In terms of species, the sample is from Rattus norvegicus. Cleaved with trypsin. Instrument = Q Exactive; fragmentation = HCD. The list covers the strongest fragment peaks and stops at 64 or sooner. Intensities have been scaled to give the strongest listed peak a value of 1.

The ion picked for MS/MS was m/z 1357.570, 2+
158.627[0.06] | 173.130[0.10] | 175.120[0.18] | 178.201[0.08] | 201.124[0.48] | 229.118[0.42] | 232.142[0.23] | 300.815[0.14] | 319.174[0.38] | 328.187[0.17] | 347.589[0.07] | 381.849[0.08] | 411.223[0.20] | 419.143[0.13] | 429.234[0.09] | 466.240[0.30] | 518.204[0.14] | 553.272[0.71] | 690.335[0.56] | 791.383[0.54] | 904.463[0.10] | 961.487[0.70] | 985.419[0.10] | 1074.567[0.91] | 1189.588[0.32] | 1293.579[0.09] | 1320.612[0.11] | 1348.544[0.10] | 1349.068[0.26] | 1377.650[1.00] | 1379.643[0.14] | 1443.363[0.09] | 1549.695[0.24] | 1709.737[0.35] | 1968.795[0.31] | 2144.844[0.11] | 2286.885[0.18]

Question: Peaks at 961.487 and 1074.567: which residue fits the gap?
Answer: The two peaks differ by 113.080; this matches leucine or isoleucine (L/I), residue mass 113.084.

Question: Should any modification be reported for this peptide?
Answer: Yes, the peptide has carbamidomethylation on C11.

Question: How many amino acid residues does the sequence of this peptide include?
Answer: It contains 26 residues.

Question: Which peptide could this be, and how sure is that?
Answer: EVVTSDDGSDC[+57.0215]GDGMDLGLTHSFSGR (confidence 0.99)

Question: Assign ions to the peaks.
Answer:
m/z 175.12: y1
m/z 201.12: a2
m/z 229.12: b2
m/z 232.14: y2
m/z 319.17: y3
m/z 328.19: b3
m/z 411.22: b4-H2O
m/z 419.14: internal-TSDD
m/z 429.23: b4
m/z 466.24: y4
m/z 553.27: y5
m/z 690.34: y6
m/z 791.38: y7
m/z 904.46: y8
m/z 961.49: y9
m/z 1074.57: y10
m/z 1189.59: y11
m/z 1320.61: y12
m/z 1348.54: prec-H2O^2
m/z 1349.07: prec-NH3^2
m/z 1377.65: y13
m/z 1549.70: y15
m/z 1709.74: y16
m/z 1968.80: y19

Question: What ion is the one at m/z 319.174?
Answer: The signal at m/z 319.174 is annotated y3: the last 3 residues (SGR), charge 1+.

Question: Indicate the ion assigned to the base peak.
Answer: Peak m/z 1377.650 -> y13: the last 13 residues (GMDLGLTHSFSGR), charge 1+.

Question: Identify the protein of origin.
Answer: Fibrinogen alpha chain (Fga, P06399), residues 424 to 449 (not unique: other genes encoding it, 1).

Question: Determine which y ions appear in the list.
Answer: y1, y2, y3, y4, y5, y6, y7, y8, y9, y10, y11, y12, y13, y15, y16 and y19.